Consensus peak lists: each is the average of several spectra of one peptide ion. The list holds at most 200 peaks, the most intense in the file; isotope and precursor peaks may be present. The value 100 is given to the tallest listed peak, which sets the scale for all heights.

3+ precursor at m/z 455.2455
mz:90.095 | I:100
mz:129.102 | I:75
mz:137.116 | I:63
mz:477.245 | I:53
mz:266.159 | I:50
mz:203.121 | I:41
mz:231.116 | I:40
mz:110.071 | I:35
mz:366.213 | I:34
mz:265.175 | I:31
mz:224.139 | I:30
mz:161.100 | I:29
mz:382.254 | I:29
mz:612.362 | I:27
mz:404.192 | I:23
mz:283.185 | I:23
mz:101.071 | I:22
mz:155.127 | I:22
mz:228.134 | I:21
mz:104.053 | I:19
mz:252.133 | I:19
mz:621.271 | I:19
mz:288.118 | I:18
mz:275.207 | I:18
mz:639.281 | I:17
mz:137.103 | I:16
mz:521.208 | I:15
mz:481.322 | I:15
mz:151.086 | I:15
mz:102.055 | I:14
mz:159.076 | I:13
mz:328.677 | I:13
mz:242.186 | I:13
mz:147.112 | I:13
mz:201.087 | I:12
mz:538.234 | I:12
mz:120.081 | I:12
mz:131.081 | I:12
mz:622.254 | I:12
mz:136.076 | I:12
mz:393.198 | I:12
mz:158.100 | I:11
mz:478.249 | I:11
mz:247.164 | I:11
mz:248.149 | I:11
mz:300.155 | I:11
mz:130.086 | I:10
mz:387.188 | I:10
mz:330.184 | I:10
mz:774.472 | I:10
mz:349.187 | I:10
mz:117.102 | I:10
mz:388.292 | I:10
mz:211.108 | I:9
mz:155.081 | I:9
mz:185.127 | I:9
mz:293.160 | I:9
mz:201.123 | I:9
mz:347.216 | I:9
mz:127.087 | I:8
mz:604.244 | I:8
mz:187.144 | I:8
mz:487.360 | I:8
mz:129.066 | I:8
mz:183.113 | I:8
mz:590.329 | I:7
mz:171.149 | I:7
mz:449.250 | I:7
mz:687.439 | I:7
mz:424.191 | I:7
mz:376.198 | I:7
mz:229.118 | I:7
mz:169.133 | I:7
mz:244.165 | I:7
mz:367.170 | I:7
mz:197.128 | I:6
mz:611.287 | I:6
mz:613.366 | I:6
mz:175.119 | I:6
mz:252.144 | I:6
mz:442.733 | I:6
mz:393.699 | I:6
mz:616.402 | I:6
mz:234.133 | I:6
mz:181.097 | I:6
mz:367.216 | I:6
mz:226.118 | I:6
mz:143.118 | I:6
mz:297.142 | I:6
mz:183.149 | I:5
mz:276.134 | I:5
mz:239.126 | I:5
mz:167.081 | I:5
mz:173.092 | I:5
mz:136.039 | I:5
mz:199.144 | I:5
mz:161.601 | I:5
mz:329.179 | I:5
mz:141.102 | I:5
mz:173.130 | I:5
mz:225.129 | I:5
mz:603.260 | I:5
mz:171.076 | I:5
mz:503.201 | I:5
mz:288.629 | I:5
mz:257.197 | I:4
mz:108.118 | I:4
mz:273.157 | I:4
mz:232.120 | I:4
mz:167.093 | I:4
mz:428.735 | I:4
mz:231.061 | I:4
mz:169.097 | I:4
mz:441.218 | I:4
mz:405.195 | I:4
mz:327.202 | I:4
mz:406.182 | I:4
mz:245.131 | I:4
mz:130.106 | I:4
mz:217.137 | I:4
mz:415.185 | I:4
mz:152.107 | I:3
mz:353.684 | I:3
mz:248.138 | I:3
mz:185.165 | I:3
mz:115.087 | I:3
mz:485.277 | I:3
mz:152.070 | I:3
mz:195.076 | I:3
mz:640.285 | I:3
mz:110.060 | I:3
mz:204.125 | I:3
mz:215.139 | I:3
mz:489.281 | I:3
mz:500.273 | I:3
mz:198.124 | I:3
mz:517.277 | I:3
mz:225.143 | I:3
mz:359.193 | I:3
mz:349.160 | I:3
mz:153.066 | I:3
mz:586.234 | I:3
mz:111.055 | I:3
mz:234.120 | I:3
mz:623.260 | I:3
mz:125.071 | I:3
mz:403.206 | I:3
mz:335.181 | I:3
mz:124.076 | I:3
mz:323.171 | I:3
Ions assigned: y1 = 155.127; y2 = 283.185; y3 = 382.254; y4 = 481.322; y5 = 612.362; b2 = 252.144; b3 = 367.170; b4 = 424.191; b5 = 538.234; b6 = 639.281; y1-H2O = 137.116; y2-H2O = 265.175; y2-NH3 = 266.159; b2-H2O = 234.133; b3-H2O = 349.160; b4-H2O = 406.182; b5-NH3 = 521.208; b6-H2O = 621.271; b6-NH3 = 622.254; a6 = 611.287; internal VVQ = 327.202; internal NTI = 329.179; internal MVV = 330.184; Imm-Q = 101.071; Imm-M = 104.053; y5 isotope = 613.366; b6-NH3 isotope = 623.260; b6 isotope = 640.285
First choice: K(+8.01)DDGNTIMVVQK(+8.01)
Conf.: 99%
PTMs: a heavy SILAC label on K1 and a heavy SILAC label on K12; Backbone bonds with an ion: 10 of 11; Organism: Escherichia coli

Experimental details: The sample originates from Escherichia coli. Method used for fragmentation: HCD.